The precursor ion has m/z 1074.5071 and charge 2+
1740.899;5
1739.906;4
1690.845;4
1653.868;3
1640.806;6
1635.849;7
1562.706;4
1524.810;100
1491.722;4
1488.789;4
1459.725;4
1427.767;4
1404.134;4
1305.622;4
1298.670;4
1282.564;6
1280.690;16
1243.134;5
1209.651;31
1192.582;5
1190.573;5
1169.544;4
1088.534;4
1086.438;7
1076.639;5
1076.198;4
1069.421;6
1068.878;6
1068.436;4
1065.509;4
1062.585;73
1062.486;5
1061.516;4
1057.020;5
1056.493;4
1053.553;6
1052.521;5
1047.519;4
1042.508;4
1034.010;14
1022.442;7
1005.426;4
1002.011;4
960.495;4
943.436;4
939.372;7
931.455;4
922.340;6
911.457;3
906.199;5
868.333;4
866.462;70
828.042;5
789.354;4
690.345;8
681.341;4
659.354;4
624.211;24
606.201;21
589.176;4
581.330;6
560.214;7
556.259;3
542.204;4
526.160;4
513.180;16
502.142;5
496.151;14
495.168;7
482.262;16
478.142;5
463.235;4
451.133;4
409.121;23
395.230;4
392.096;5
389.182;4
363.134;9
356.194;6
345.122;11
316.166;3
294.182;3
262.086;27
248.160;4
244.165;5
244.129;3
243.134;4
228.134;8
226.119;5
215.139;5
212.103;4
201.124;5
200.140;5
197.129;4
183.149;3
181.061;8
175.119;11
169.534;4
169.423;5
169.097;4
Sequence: NM[Oxidation]M[Oxidation]SQPFAFPVPSTVSFTK 0.99
Modified residues: oxidation on M2 and oxidation on M3
Elemental formula: C97H146N22O29S2
Theoretical neutral mass: 2147.0067 Da
Error: -3.3 ppm
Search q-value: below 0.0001
Protein: FI19405p1 (GATAd, Q9VKZ0)
Position in protein: 596-614
Neutral mass: 2147.000 Da
Fragment annotation:
1524.810	y14
1062.585	y10
866.462	y8
1209.651	y11
262.086	b2
624.211	b5
409.121	b3
606.201	b5-H2O
482.262	y4
1280.690	y12
496.151	b4
345.122	b3-CH4SO
363.134	internal-M[Oxidation]SQ
1635.849	y15-NH3
1022.442	b9-CH4SO
939.372	b8
560.214	b5-CH4SO
1086.438	b9
581.330	y5
1069.421	b9-NH3
922.340	b8-NH3
1282.564	b11
392.096	b3-NH3
1740.899	y16 M+1
226.119	internal-QP
201.124	internal-TV
478.142	b4-H2O
1427.767	y13
1739.906	y16
1042.508	prec-CH4SO++
1065.509	prec-H2O++
1068.436	b9-H2O
395.230	y3
248.160	y2
868.333	b7
197.129	internal-PV
659.354	internal-PFAFPV
463.235	internal-PFAF
294.182	internal-PVP
316.166	internal-PFA

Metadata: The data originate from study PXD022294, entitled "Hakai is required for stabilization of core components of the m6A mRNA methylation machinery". The biological source of the sample is Drosophila melanogaster. Experimental condition: strain: S2R+; material: cells; genotype: control knockdown (lacZ dsRNA). Digestion protease: trypsin. Spectra from Q Exactive Plus, fragmentation method HCD.